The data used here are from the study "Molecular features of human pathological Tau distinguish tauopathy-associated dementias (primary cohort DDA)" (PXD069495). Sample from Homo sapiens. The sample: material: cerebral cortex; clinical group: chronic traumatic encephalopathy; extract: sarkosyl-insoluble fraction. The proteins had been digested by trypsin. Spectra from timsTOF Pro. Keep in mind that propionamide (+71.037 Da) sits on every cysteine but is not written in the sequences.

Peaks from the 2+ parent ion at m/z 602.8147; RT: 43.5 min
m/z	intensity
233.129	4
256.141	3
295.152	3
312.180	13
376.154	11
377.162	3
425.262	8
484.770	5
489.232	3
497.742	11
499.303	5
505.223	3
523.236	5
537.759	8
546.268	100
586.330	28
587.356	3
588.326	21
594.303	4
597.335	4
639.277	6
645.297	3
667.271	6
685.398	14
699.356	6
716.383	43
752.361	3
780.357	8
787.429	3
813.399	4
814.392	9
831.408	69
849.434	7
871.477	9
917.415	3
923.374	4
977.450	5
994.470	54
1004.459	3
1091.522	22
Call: LPYDQYLHR
Probability correct: 99%
Calculated monoisotopic mass: 1203.6037 Da | Precursor error: +9.3 ppm | Intensity explained: 76% | Bond coverage: 7 of 8 | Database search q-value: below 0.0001 | Source protein: Glucose-6-phosphate isomerase (GPI, P06744) | Precursor neutral mass: 1203.615 Da | Residues whose order the peaks leave open: H8-R9
Fragment annotation: 295.15 y2-NH3 | 312.18 y2 | 425.26 y3 | 489.23 b4 | 497.74 y7 2+ | 537.76 y8-NH3 2+ | 546.27 y8 2+ | 588.33 y4 | 594.30 parent-NH3 2+ | 667.27 int. PYDQY | 699.36 y5-NH3 | 716.38 y5 | 752.36 a6 | 780.36 b6 | 813.40 y6-H2O | 814.39 y6-NH3 | 831.41 y6 | 977.45 y7-NH3 | 994.47 y7 | 1091.52 y8